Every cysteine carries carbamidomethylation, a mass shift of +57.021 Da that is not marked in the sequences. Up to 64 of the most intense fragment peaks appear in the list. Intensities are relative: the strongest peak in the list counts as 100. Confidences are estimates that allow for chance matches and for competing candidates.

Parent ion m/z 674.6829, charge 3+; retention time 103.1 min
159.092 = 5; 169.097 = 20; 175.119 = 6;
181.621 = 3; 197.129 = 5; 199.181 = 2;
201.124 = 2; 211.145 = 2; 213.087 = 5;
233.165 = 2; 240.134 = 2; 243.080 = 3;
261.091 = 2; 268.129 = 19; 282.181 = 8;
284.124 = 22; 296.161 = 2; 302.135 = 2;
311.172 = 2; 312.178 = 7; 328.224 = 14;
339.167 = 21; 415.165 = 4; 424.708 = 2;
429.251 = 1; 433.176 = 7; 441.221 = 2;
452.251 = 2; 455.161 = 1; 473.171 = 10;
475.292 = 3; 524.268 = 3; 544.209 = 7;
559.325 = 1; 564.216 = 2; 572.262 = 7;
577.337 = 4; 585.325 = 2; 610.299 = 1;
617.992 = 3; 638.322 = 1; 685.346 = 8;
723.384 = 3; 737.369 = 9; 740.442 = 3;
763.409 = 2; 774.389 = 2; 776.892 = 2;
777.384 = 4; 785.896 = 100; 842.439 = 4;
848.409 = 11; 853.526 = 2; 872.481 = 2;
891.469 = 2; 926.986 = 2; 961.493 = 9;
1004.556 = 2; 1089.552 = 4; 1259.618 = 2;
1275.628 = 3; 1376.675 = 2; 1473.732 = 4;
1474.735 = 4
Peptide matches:
- [Acetyl]-GAPALPPTWQLYLMEHR | 99%
Elemental formula: C94H140N24O24S
Precursor error: +3.7 ppm
Share of listed intensity explained: 71%
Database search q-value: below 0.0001
Order taken from the database: G1-A2
Fragment annotation: 175.119 y1, 312.178 y2, 441.221 y3, 572.262 y4, 685.346 y5, 848.409 y6, 424.708 y6^2+, 961.493 y7, 1089.552 y8, 1275.628 y9, 638.322 y9^2+, 1376.675 y10, 1473.732 y11, 737.369 y11^2+, 785.896 y12^2+, 842.439 y13^2+, 617.992 y15^3+, 268.129 b3, 339.167 b4, 452.251 b5, 776.892 y12-18^2+, 777.384 y12-17^2+, 240.134 a3, 311.172 a4, 169.097 internal AP, 211.145 internal LP, 243.080 internal ME-18, 261.091 internal ME, 282.181 internal PAL, 296.161 internal PPT, 577.337 internal PALPPT, 610.299 internal PPTWQ, 723.384 internal PPTWQL, 159.092 W immonium, 1474.735 y11 M+1

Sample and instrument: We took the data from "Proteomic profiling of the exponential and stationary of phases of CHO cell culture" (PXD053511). The sample originates from Cricetulus griseus. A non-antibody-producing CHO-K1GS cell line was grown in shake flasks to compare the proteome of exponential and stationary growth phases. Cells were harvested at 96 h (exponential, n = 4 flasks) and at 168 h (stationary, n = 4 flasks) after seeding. Cells treated briefly with cycloheximide, pelleted, RIPA lysis with sonication, semi-automated SP3 tryptic digestion; nano-LC C18 (50 cm PepMap) 140 min gradient, Orbitrap Eclipse positive-mode DDA with HCD, Orbitrap MS2. Experimental condition: strain: CHO-K1GS (non-antibody producing); material: cell pellet; medium: CD FortiCHO with 4 mM L-glutamine; treatment: cycloheximide before harvest; dose: 100 µg/ml for 5 min; time: 96 h (exponential phase). Digestion: trypsin. These are HCD spectra acquired on Orbitrap Eclipse.